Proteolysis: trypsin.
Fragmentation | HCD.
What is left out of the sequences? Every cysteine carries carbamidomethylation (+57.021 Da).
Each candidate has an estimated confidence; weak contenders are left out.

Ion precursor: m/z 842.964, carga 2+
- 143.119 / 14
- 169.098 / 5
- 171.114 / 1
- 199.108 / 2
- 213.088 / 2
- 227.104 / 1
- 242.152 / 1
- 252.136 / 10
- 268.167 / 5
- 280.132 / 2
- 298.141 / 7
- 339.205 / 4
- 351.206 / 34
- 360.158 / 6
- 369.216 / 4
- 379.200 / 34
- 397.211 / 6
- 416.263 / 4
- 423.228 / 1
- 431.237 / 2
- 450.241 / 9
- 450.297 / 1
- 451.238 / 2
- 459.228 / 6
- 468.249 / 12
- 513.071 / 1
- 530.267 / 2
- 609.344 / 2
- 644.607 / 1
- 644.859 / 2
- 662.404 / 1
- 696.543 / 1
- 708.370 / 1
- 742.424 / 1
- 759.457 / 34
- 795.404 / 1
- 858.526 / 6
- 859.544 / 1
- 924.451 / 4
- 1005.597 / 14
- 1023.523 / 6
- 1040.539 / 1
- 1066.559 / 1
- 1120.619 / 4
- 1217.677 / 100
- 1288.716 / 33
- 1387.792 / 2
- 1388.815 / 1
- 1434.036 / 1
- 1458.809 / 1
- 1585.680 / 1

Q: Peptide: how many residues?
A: Number of residues: 15.

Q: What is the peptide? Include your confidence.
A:
- EPAVAPDFVPFVQLR [99%]

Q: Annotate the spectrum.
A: 416.263 y3 +QLR | 662.404 y5 +FV | 759.457 y6 +P | 858.526 y7 +V | 1005.597 y8 +F | 1120.619 y9 +D | 1217.677 y10 +P | 609.344 y10++ | 1288.716 y11 +A | 644.859 y11++ | 1387.792 y12 +V | 1458.809 y13 +A | 227.104 b2 +EP | 298.141 b3 +A | 397.211 b4 +V | 468.249 b5 +A | 1023.523 b10 | 742.424 y6-NH3 | 280.132 b3-H2O | 379.200 b4-H2O | 450.241 b5-H2O | 199.108 a2 | 369.216 a4 | 143.119 int. AV-CO | 169.098 int. PA | 171.114 int. AV | 213.088 int. PD | 242.152 int. QL | 268.167 int. PAV | 339.205 int. PAVA | 360.158 int. PDF | 459.228 int. PDFV

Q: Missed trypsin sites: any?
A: No site was missed.